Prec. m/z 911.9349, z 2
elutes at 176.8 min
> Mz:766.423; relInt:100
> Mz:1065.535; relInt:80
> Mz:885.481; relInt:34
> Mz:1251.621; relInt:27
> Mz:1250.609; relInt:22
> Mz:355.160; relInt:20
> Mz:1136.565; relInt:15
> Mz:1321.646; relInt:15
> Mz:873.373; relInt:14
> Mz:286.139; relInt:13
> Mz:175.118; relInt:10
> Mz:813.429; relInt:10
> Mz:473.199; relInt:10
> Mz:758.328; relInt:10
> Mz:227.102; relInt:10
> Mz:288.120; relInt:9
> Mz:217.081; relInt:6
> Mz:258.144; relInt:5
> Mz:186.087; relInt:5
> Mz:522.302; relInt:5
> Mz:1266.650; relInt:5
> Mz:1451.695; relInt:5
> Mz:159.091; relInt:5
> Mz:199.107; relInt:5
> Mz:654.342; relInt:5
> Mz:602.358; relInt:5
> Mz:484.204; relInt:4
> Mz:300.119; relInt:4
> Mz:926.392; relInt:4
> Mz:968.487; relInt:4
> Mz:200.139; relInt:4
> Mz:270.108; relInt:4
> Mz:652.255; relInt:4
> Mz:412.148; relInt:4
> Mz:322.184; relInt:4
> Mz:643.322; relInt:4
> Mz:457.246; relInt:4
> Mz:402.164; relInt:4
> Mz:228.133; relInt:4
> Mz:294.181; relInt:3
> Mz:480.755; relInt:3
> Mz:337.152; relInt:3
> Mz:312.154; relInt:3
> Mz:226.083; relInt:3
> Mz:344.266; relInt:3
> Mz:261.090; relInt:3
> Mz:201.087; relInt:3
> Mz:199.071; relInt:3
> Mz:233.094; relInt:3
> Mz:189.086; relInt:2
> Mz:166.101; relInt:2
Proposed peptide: DGLSEANAPSDPFSLFR [firm]
Mods: none | Formula: C80H119N21O28 | Cleavages seen: 10 of 16 | Protein: Pyridoxine/pyridoxamine 5'-phosphate oxidase (pdxH, Q9I4S5) | Residues: 15-31 | Neutral mass: 1821.855 Da | Order not shown by the fragments: D1-L3, S4-E5, S10-D11, P12-F13, S14-L15
Identified fragments: 766.423 y6+ | 1065.535 y9+ | 1251.621 y11+ isotope | 1250.609 y11+ | 355.160 b4-H2O+ | 1136.565 y10+ | 1321.646 y12+ | 286.139 b3+ | 175.118 y1+ | 758.328 b8+ | 288.120 int(SEA) | 217.081 int(SE) | 258.144 a3+ | 186.087 int(AN) | 522.302 y4+ | 484.204 b5-H2O+ | 300.119 int(PSD) | 968.487 y8+ | 270.108 int(SEA-H2O) | 322.184 y2+ | 402.164 int(SEAN) | 201.087 int(EA) | 199.071 int(SE-H2O) | 189.086 int(SE-CO)

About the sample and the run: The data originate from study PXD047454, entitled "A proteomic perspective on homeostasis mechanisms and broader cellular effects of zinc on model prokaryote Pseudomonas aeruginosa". Source organism: Pseudomonas aeruginosa PAO1. Recorded for this sample: material: cells; medium: M9 minimal medium; time: 16 h (mid-log phase). Protein cleavage by trypsin. Data acquired on Q Exactive.